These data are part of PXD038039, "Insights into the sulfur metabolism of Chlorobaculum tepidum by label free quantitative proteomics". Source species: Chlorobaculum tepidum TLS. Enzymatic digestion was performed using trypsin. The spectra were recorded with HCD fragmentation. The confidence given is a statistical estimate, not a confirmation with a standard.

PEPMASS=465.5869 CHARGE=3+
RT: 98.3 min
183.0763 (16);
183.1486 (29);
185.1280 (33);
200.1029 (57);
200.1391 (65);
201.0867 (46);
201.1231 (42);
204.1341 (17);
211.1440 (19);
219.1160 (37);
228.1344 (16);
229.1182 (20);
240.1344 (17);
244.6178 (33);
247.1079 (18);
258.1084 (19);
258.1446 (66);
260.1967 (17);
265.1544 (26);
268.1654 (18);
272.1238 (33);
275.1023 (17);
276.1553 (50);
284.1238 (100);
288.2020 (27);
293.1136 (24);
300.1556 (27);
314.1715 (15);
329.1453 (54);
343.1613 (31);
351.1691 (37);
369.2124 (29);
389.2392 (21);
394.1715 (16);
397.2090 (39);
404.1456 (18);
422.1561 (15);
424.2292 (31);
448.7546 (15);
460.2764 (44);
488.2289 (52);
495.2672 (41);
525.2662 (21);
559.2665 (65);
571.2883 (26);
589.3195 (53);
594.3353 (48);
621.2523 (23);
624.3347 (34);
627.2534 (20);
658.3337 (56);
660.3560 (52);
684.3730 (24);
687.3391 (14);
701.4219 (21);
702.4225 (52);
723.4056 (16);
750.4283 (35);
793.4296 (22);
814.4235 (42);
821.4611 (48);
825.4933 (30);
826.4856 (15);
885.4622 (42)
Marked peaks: 183.1486 = a2; 211.1440 = b2; 244.6178 = y4++; 351.1691 = y3; 369.2124 = a4; 397.2090 = b4; 424.2292 = y4-CH4SO; 488.2289 = y4; 495.2672 = y5-CH4SO; 559.2665 = y5; 594.3353 = y6-CH4SO; 658.3337 = y6; 750.4283 = y8-CH4SO; 814.4235 = y8; 821.4611 = y9-CH4SO; 885.4622 = y9
Rank 1: LPADIAGVVAHGM(+15.99)K
How sure: 99%
PTMs: oxidation on M13; Calculated mass: 1393.7388 Da; Share of listed intensity explained: 31%; Protein match: Glutamine synthetase (glnA, Q8KCK4); Residues: 45-58; Order not shown by the fragments: L1-P2, A3-D4, G7-V8, G12-K14